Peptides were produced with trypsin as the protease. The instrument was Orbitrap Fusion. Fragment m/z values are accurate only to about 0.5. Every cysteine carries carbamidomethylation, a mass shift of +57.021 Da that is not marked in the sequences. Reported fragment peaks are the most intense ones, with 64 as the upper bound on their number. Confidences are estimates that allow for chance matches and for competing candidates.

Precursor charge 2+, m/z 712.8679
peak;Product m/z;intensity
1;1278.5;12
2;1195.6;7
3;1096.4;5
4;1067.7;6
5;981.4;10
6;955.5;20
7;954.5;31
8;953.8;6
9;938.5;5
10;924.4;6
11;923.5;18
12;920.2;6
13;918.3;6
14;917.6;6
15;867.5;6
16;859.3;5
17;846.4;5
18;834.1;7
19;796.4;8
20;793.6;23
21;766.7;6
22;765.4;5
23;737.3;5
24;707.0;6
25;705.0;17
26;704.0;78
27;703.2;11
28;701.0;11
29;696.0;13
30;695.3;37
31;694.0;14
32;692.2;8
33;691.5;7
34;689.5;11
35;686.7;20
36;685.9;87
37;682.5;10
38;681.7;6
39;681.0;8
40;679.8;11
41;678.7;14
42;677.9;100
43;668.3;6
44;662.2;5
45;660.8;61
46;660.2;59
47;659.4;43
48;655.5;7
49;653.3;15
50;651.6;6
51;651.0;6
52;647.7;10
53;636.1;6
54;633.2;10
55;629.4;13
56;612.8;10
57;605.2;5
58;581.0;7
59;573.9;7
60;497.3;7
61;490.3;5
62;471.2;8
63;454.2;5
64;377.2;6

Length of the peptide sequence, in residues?
Residue count: 13.

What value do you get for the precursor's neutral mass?
The value is 1423.721 Da, the product of (m/z − 1.00728) and 2.

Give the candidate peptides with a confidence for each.
QTVDGGTLYITEK
Conf.: 99%
Lower-ranked matches: nothing close

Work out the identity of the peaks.
  377.2 y3
  490.3 y4
  653.3 y5
  659.4 b7
  704.0 precursor-H2O 2+
  867.5 y7
  918.3 b9-NH3
  981.4 y9
  1096.4 y10
  1195.6 y11
  1278.5 b12

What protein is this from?
Uncharacterized protein (B2M23_13945, A0AAC9W3Z3), residues 55 to 67 (not unique: other genes encoding it, 1).

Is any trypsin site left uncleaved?
None.

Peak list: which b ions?
b7 and b12.

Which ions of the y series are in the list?
y3, y4, y5, y7, y9, y10 and y11.